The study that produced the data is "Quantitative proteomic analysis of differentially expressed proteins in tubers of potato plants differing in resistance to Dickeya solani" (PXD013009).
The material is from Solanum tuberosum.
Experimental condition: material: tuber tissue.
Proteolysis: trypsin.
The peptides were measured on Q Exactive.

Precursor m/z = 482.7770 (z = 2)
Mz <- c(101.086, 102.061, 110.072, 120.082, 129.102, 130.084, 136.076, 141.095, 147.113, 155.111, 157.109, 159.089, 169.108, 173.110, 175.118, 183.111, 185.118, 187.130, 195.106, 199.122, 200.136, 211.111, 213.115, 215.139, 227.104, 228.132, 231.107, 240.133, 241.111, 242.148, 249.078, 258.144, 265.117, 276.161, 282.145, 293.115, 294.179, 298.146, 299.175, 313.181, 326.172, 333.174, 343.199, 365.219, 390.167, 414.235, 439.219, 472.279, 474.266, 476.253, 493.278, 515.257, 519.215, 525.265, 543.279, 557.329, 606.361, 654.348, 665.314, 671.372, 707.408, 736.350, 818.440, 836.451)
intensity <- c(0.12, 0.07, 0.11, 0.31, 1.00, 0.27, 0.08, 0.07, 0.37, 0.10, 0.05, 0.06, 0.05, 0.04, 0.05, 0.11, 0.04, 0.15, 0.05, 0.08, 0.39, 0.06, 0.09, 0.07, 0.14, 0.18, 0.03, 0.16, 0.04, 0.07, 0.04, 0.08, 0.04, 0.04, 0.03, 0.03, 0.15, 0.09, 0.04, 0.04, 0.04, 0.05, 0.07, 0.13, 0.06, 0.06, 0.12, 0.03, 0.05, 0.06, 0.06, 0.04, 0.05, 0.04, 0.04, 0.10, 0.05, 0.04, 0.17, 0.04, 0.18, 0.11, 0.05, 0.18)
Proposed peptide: KETLQAFK, 0.99
Modifications: none; Calculated monoisotopic mass: 963.5389 Da; Precursor mass error: +0.5 ppm; Matched intensity: 45%; Backbone bonds with an ion: 7 of 7; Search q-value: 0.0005; Measured neutral mass: 963.539 Da
Labelled peaks:
120.082,imm. F
129.102,y1-H2O
147.113,y1
240.133,b2-H2O
258.144,b2
294.179,y2
343.199,internal TLQ
365.219,y3
414.235,internal TLQA
472.279,b4
474.266,parent-NH3²⁺
476.253,y4-NH3
493.278,y4
606.361,y5
654.348,b6-NH3
671.372,b6
707.408,y6
818.440,b7
836.451,y7